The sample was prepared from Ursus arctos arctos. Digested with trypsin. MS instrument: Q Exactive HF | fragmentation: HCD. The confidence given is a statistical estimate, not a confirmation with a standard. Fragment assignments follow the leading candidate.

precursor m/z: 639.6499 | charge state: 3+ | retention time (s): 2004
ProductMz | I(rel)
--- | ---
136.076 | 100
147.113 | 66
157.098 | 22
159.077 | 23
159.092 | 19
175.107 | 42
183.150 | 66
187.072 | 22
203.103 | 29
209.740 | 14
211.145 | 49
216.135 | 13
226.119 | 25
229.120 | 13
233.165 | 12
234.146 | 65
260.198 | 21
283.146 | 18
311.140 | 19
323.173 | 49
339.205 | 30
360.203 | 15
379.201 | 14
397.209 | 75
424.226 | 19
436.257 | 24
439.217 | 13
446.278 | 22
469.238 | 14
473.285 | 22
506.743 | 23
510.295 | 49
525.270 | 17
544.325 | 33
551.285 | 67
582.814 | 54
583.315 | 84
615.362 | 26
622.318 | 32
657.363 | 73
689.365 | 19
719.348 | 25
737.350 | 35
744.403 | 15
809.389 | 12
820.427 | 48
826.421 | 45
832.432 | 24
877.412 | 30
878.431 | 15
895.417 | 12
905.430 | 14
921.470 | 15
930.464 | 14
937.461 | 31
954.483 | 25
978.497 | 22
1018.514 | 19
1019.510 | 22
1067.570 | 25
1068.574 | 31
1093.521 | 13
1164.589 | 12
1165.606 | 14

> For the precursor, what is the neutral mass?
1915.928 Da, found by subtracting 1.00728 from the m/z and multiplying the difference by 3.

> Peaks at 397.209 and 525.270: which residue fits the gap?
The interval measures 128.061 and matches glutamine (Q), residue mass 128.059.

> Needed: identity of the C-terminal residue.
Residue: lysine (K).

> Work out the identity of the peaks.
136.076 immonium Y, 147.113 y1, 175.107 a2, 203.103 b2, 216.135 y2-H2O, 234.146 y2, 323.173 PPQ internal, 339.205 PQL internal, 379.201 b4-H2O, 397.209 b4, 424.226 YFL internal, 436.257 PPQL internal, 510.295 y4, 525.270 b5, 551.285 PPQLD internal, 622.318 PPQLDA internal, 657.363 y5, 809.389 y14 2+, 820.427 y6, 921.470 y7, 978.497 y8, 1093.521 y9

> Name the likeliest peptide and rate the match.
{"TTPPQLDADGTYFLYSK": "99%"}

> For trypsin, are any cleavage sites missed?
Zero.

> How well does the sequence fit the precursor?
The computed m/z is 639.6474; the error is therefore +3.9 ppm.